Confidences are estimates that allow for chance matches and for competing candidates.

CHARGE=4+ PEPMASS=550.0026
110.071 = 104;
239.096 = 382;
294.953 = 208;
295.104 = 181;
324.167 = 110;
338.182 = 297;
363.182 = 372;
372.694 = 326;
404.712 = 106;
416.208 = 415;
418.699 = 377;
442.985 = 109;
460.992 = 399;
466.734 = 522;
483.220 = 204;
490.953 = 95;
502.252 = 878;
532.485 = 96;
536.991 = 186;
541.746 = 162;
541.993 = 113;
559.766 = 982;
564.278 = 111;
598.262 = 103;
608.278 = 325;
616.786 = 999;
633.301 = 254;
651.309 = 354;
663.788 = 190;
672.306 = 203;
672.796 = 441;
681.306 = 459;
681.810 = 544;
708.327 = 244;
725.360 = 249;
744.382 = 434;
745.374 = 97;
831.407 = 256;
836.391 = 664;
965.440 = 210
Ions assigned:
y5^2: 324.167
y6 +P: 744.382
y6^2: 372.694
y7 +S: 831.407
y7^2: 416.208
y8^2 +T: 466.734
y9^2 +A: 502.252
y10^2 +D: 559.766
y11^2 +N: 616.786
y12^2 +E: 681.306
b3 +SLH: 338.182
b5 +PE: 564.278
b6 +S: 651.309
b7 +G: 708.327
b8 +Q: 836.391
b8^2: 418.699
b9 +E: 965.440
b9^2: 483.220
y11-NH3^2: 608.278
y12-H2O^2: 672.306
y12-NH3^2: 672.796
b6-H2O: 633.301
imm(H): 110.071
y12^2 iso1: 681.810
Possible peptides:
#1 SLHPESGQENDATSPHFSTR (99%)
Chemical formula: C91H137N29O35
Error: -0.9 ppm
Explained intensity: 76%
Backbone bonds with an ion: 12 of 19
Taxon: Homo sapiens
Precursor neutral mass: 2195.981 Da
Order not fixed by the main ion series: S1-H3, P4-E5, H16-R20

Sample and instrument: Sample species: Homo sapiens. The fragmentation method was HCD.